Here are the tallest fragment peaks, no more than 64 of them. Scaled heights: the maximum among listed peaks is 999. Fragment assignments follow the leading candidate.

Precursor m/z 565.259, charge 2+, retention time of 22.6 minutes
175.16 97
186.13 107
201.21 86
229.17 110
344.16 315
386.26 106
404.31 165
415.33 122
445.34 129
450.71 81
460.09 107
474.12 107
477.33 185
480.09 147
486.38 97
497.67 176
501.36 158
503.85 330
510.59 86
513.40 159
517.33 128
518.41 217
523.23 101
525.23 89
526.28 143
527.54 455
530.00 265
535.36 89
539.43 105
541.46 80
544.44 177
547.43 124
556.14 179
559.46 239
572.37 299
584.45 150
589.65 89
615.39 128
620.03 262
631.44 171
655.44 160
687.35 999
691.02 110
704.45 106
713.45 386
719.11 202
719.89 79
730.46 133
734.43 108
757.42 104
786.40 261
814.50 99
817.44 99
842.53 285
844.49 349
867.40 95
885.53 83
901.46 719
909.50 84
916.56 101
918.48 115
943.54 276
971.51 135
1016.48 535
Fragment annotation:
175.16 → y1 +R
386.26 → y3 +NP
501.36 → y4 +D
572.37 → y5 +A
687.35 → y6 +D
786.40 → y7 +V
901.46 → y8 +D
1016.48 → y9 +D
229.17 → b2 +LD
344.16 → b3 +D
201.21 → a2
415.33 → a4
Match: LDDVDADNPR (0.99)
PTMs: none
Chemical formula: C45H72N14O20
Cleavages seen: 8 of 9
Order taken from the database: N8-P9

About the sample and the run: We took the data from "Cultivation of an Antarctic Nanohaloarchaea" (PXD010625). Experimental condition: run type: fraction series; organism: Candidatus Nanohaloarchaeum antarcticus with Halorubrum lacusprofundi (enrichment co-culture); material: cells (whole cell protein extract); extract: SDS-PAGE gel slice, in-gel trypsin digest; fraction: gel slice 52-95 kDa. The protein sample was treated with trypsin for digestion. Spectra were acquired on Orbitrap Fusion Lumos. The fragment scans are low resolution (about ±0.5 m/z).